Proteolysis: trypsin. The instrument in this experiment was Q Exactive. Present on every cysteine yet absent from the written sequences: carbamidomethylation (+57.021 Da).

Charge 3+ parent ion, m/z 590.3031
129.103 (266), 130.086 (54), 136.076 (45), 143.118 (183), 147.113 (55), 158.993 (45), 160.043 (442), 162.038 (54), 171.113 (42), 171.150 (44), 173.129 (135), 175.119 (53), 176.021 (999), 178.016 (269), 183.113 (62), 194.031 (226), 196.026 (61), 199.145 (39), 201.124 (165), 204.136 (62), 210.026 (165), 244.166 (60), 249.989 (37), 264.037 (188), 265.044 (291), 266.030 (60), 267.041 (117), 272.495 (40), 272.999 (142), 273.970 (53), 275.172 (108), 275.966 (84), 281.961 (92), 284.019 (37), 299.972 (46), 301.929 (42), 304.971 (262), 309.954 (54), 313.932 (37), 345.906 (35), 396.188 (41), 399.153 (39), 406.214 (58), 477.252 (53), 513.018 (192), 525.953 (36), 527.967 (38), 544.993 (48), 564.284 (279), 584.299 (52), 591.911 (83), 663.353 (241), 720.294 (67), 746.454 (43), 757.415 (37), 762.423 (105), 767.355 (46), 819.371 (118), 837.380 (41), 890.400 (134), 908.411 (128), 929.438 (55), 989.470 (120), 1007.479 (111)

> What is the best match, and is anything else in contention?
EVDAGHEVAVVVSAMAGK
Match confidence: 99%

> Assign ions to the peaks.
| m/z | ion |
|---|---|
| 129.103 | y(1)-H2O |
| 130.086 | y(1)-NH3 |
| 147.113 | y(1) |
| 201.124 | a(2) |
| 204.136 | y(2) |
| 275.172 | y(3) |
| 406.214 | y(4) |
| 477.252 | y(5) |
| 564.284 | y(6) |
| 584.299 | precursor-H2O+++ |
| 663.353 | y(7) |
| 720.294 | b(7)-H2O |
| 762.423 | y(8) |
| 819.371 | b(8)-H2O |
| 837.380 | b(8) |
| 890.400 | b(9)-H2O |
| 908.411 | b(9) |
| 989.470 | b(10)-H2O |
| 1007.479 | b(10) |

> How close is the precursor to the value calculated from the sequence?
Referenced to the computed m/z of 590.3015, the error is +2.8 ppm.

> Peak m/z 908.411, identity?
You are looking at b(9) at m/z 908.411, which corresponds to the first 9 residues (EVDAGHEVA), charge 1+.

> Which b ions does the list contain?
b8, b9 and b10.

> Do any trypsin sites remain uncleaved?
No missed cleavages.